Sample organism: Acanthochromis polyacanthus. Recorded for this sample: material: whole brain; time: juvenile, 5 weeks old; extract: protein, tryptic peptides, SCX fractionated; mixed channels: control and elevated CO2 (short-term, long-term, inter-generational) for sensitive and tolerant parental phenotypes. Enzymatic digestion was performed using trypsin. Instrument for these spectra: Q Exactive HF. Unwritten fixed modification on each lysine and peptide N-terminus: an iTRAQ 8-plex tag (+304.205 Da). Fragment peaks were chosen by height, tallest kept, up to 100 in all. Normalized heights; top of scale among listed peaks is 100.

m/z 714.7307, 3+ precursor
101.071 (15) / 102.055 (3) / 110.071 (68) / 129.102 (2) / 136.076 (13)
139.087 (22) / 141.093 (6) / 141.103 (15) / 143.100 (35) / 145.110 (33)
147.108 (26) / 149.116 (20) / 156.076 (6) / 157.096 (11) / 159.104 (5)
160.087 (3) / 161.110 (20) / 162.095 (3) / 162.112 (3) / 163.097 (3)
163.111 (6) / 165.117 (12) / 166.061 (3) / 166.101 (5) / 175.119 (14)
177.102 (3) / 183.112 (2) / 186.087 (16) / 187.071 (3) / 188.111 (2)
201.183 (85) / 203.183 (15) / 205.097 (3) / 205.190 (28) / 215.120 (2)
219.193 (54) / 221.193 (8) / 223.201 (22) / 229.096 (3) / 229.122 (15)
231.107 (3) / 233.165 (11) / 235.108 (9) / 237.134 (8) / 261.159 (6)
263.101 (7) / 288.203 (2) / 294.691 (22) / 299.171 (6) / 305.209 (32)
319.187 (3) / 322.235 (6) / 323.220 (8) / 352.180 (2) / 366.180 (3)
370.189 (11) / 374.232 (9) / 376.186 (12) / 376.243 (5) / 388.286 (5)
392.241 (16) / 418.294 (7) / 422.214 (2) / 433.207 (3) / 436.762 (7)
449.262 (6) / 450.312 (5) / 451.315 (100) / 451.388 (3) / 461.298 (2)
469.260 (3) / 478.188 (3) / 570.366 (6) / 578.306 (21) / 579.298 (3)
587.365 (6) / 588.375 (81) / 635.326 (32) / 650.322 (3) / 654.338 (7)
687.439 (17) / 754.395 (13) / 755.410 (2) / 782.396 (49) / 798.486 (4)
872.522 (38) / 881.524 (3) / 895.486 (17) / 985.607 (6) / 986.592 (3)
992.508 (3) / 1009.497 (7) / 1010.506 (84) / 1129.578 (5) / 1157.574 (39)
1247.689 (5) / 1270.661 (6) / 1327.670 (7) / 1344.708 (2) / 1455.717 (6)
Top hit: SGEGFIDFIGQVHK
Confidence in the match: very strong
Not ruled out: -
Mods: only the fixed ones
Molecular formula: C84[13C]14H152N24[15N]2O27
Calculated mass: 2141.1731 Da
Mass error: -1.3 ppm
Matched intensity: 56%
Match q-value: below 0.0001
Order taken from the database: none
Interpreted peaks: immonium Q (101.071); immonium E (102.055); immonium H (110.071); GF-CO internal (177.102); GQ internal (186.087); GE internal (187.071); GF internal (205.097); FI-CO internal (233.165); DF-CO internal (235.108); VH internal (237.134); FI internal (261.159); DF internal (263.101); y2++ (294.691); IGQ internal (299.171); cleaved tag (305.209); FID internal (376.186); b1+ (392.241); GQVH internal (422.214); GFID internal (433.207); y5++ (436.762); b2+ (449.262); y1+ (451.315); y2-H2O+ (570.366); b3+ (578.306); y2+ (588.375); b4+ (635.326); y3+ (687.439); a5+ (754.395); b5+ (782.396); y4-NH3+ (798.486); y5+ (872.522); b6+ (895.486); y6+ (985.607); b7-H2O+ (992.508); b7+ (1010.506); a8+ (1129.578); b8+ (1157.574); y8+ (1247.689); b9+ (1270.661); b10+ (1327.670); b11+ (1455.717)